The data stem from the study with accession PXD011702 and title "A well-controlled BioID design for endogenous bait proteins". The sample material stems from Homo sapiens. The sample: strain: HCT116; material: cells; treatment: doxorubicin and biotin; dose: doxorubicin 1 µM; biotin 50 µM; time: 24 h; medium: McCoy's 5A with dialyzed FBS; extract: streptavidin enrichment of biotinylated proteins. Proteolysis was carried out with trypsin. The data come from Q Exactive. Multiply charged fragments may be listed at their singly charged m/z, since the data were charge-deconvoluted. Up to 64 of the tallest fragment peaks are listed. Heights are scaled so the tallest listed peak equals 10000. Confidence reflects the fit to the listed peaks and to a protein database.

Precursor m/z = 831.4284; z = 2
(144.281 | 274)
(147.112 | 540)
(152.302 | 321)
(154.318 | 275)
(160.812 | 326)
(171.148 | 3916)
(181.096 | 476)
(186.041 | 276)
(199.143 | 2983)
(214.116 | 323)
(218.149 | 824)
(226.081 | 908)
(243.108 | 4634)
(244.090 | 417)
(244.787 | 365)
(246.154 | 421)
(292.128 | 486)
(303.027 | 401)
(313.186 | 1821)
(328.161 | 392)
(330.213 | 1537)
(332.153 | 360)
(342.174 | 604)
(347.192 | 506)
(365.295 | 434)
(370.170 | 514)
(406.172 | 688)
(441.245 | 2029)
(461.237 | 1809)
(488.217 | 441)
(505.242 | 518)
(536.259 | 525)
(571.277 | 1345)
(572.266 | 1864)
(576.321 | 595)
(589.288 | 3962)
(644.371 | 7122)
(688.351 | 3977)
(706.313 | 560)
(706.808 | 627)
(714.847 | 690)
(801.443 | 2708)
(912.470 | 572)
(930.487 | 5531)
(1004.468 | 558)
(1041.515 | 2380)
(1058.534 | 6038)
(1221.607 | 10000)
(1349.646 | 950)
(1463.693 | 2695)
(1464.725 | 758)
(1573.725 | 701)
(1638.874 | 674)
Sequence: VVNQYQELVQNEAK (firm, 99%)
Calculated mass: 1660.8420 Da | Cleavages seen: 12 of 13 | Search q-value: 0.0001 | Taxon: Homo sapiens | Precursor neutral mass: 1660.842 Da
Annotated peaks: 1221.607 [y10], 1058.534 [y9], 930.487 [y8], 243.108 [internal NQ], 688.351 [y6], 589.288 [y5], 171.148 [a2], 199.143 [b2], 801.443 [y7], 1463.693 [y12], 1041.515 [y9-NH3], 441.245 [b4], 572.266 [y5-NH3], 313.186 [b3], 461.237 [y4], 571.277 [y5-H2O], 1349.646 [y11], 226.081 [internal NE-H2O], 218.149 [y2], 406.172 [internal NQY], 342.174 [internal VNQ], 912.470 [y8-H2O], 147.112 [y1], 505.242 [internal VNQY], 347.192 [y3], 292.128 [internal QY], 244.090 [internal NE], 214.116 [internal VN]